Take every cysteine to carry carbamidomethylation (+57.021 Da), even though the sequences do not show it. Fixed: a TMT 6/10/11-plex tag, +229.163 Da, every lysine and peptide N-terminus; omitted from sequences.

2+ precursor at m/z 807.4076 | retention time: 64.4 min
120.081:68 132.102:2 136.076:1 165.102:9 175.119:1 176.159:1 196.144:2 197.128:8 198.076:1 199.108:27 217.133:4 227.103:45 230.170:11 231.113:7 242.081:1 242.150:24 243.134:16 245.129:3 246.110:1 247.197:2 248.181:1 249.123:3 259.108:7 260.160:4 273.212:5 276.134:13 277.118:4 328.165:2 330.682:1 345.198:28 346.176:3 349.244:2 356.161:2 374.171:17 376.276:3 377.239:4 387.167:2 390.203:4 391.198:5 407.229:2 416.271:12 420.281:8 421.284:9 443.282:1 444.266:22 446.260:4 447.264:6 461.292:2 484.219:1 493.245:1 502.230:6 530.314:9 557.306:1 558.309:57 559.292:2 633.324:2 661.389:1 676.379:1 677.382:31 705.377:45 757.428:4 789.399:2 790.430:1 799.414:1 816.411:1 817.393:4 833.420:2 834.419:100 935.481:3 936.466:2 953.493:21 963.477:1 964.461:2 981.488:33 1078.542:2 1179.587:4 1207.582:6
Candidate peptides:
- DVNFEFPEFQL, 0.99
Elemental formula: C74[13C]4H109N14[15N]O22 | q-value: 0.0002 | Measured neutral mass: 1612.801 Da | Residues the ladder does not order: none
Annotated peaks:
120.081  Imm-F
132.102  y1
199.108  int(PE-CO)
217.133  int(FP-CO)
227.103  int(PE)
230.170  tag ion
242.150  y2-H2O
243.134  y2-NH3
245.129  int(FP)
249.123  int(FE-CO)
259.108  int(FE-H2O)
260.160  y2
276.134  int(FQ)
277.118  int(FE)
345.198  b1
356.161  int(EFP-H2O)
374.171  int(EFP)
390.203  y3-NH3
407.229  y3
416.271  a2
444.266  b2
502.230  int(PEFQ)
530.314  a3
558.309  b3
633.324  y5
677.382  a4
705.377  b4
816.411  b5-H2O
817.393  b5-NH3
834.419  b5
953.493  a6
963.477  b6-H2O
964.461  b6-NH3
981.488  b6
1078.542  b7
1179.587  a8
1207.582  b8

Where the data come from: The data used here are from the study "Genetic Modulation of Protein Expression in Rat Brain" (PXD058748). The material is from Rattus norvegicus. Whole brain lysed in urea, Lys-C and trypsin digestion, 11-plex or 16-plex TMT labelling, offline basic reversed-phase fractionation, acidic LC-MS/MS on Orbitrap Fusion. The peptides come from proteins digested with trypsin. Acquired on Orbitrap Fusion with HCD.